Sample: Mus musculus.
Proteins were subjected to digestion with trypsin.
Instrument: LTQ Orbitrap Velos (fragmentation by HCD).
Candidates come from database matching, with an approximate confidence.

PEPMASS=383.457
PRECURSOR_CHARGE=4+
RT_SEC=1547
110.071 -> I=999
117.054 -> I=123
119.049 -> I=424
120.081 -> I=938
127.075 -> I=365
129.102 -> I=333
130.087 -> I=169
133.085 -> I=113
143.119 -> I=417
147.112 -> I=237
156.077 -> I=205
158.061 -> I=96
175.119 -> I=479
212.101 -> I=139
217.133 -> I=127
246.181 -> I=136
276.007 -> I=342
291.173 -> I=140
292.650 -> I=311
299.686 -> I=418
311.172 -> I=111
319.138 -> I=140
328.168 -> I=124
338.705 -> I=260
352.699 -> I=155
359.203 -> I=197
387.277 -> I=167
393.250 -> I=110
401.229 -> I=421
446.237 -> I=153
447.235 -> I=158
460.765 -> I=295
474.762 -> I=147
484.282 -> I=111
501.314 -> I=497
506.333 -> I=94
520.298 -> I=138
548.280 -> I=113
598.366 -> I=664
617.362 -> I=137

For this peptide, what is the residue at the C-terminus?
It is arginine (R).

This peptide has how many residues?
The peptide has 12 residues.

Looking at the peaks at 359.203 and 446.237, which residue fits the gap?
It works out to 87.034, which fits serine (S) (residue mass 87.032).

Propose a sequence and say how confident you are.
RRPFFPFHSPSR, 99%

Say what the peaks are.
110.071 immonium H, 120.081 immonium F, 175.119 y1, 352.699 b5++, 359.203 y3, 401.229 b6++, 446.237 y4, 474.762 b7++

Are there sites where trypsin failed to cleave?
1 missed, following R1.

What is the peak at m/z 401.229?
It is b6++ at m/z 401.229: the first 6 residues (RRPFFP), charge 2+.

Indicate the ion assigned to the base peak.
m/z 110.071 is labelled immonium H, which refers to the immonium ion of histidine.